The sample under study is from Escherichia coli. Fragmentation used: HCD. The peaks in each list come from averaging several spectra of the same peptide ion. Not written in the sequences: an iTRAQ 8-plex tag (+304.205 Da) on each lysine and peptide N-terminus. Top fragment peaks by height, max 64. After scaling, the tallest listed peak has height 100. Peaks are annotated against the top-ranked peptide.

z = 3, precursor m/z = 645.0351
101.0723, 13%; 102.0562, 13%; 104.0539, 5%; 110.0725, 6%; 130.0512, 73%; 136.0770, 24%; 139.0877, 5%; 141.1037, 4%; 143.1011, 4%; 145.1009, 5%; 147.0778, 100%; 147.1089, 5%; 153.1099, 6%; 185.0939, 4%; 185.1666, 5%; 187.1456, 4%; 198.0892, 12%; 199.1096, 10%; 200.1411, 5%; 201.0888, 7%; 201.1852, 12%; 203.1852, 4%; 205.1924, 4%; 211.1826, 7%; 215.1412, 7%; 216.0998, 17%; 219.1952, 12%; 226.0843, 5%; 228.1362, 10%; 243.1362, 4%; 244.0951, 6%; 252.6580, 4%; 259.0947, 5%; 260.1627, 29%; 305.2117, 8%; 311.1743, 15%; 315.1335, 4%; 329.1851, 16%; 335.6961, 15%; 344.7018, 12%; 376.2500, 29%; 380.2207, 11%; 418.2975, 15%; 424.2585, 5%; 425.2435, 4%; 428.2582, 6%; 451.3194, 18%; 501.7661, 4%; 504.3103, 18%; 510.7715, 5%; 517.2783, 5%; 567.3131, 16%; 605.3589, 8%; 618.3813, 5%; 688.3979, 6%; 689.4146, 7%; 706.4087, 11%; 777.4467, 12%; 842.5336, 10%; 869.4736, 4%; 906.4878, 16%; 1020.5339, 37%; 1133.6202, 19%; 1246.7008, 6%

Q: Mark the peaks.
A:
147.08  y1
260.16  y2
376.25  b1
504.31  b2
605.36  b3
706.41  b4
777.45  b5
906.49  b6
1020.53  b7
1133.62  b8
1246.70  b9
130.05  y1-17
243.14  y2-17
688.40  b4-18
187.15  internal TL-28
198.09  internal NT-18
200.14  internal NI-28
201.09  internal AE
215.14  internal TL
216.10  internal NT
226.08  internal EN-18
228.14  internal NI
244.10  internal EN
311.17  internal INT-18
315.13  internal AEN
329.19  internal INT
428.26  internal NTLV
101.07  imm. Q
102.06  imm. E
305.21  cleaved tag

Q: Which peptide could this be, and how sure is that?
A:
  AQTTAENIINTLVIQ (prob. 99%)

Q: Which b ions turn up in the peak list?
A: b1, b2, b3, b4, b5, b6, b7, b8 and b9.